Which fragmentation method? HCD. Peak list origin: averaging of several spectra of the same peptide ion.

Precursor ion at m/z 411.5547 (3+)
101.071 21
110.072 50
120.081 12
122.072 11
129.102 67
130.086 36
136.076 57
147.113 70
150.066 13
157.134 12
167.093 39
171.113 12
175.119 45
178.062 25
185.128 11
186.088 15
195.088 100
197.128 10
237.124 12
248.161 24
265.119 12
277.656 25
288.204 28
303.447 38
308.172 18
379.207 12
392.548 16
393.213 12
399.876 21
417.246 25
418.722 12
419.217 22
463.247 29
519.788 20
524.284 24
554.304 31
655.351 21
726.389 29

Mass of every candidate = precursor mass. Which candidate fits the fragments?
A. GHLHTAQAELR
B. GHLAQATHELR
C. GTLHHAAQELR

Option: B; peptide: GHLAQATHELR. Matched ions (b and y): 7 for A, 12 for B and 3 for C.

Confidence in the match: 99%
Matched peaks: 101.071 imm(Q) | 110.072 imm(H) | 157.134 int LA-28 | 167.093 a(2) | 175.119 y(1) | 185.128 int LA | 195.088 b(2) | 277.656 y(4)^2 | 288.204 y(2) | 308.172 b(3) | 379.207 b(4) | 392.548 y(10)^3 | 417.246 y(3) | 418.722 y(7)-18^2 | 419.217 y(7)-17^2 | 463.247 y(8)^2 | 519.788 y(9)^2 | 554.304 y(4) | 655.351 y(5) | 726.389 y(6)